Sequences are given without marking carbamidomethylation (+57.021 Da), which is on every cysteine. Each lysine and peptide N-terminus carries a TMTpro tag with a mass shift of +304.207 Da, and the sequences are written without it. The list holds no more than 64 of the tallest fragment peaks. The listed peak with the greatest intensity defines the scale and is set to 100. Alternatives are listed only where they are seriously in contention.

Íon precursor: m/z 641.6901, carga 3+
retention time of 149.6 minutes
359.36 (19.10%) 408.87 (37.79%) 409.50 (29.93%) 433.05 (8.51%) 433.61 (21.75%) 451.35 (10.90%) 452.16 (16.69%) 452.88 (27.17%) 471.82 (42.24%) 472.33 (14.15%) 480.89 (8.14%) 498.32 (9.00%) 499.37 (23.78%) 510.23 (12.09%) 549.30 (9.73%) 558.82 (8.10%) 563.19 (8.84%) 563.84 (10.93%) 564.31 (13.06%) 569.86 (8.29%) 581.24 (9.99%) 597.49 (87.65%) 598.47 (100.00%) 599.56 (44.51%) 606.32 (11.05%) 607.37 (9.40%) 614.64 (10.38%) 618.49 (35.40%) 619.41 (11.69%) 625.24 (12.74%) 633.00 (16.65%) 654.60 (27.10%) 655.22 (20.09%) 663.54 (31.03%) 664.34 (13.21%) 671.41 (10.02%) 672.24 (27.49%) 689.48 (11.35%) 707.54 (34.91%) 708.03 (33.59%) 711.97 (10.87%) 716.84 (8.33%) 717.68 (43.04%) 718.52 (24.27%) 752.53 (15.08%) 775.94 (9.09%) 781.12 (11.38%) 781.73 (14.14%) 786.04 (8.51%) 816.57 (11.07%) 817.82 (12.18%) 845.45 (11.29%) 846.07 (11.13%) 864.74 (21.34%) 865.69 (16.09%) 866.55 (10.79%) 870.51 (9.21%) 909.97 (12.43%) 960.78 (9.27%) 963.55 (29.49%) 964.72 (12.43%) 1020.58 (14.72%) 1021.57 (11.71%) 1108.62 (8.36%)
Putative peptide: SLIVVSGPWVAFEQS
Confidence: 0.90
Elemental formula: C84[13C]7H140N18[15N]2O25
Mass error: +0.6 ppm
Intensity explained: 32%
From protein: Beta-crystallin B1 (Crybb1, Q9WVJ5)
Position in protein: 91-105
Measured neutral mass: 1922.048 Da
Order taken from the database: S1-I3, P8-V10, Q14-S15
Fragment ions:
  408.87 b5++
  471.82 b7-H2O++
  480.89 b7++
  510.23 y4
  581.24 y5
  618.49 b3
  619.41 b3 M+1
  672.24 b10++
  707.54 b11++
  717.68 b4
  718.52 b4 M+1
  781.12 b12++
  816.57 b5
  845.45 b13++
  960.78 b7
  963.55 y8
  964.72 y8 M+1
  1020.58 y9
  1021.57 y9 M+1

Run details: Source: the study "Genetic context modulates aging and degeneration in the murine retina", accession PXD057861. The specimen is from Mus musculus. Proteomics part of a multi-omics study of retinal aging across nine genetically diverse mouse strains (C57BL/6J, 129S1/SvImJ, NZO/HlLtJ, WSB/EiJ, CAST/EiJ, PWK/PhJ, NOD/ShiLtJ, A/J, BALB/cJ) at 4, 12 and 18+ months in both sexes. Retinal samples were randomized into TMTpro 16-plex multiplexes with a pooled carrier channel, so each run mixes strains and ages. Protease for the digest: trypsin. Run on Orbitrap Eclipse, fragmented with CID. MS2 resolution: low (0.5 m/z tolerance).